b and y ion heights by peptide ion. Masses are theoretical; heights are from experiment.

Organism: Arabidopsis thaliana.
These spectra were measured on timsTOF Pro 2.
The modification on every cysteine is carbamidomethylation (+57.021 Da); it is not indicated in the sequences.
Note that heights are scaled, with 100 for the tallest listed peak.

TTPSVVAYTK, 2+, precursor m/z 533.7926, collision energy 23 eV
411.224;47 (y3) / 482.261;80 (y4) / 581.329;21 (y5) / 767.430;100 (y7) / 864.483;74 (y8)

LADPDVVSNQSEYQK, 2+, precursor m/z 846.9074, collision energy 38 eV
438.235;49 (y3) / 567.277;68 (y4) / 611.304;63 (b6) / 654.309;11 (y5) / 710.372;21 (b7) / 782.368;68 (y6)
896.411;79 (y7) / 983.443;100 (y8) / 1082.511;43 (y9) / 1181.580;98 (y10)

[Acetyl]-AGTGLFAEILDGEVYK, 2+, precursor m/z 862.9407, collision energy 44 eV
442.230;85 (b5) / 538.287;58 (y4) / 589.298;41 (b6) / 595.309;50 (y5) / 660.335;85 (b7) / 710.336;42 (y6)
823.420;63 (y7) / 936.504;52 (y8) / 1065.546;63 (y9) / 1136.583;100 (y10) / 1283.652;33 (y11)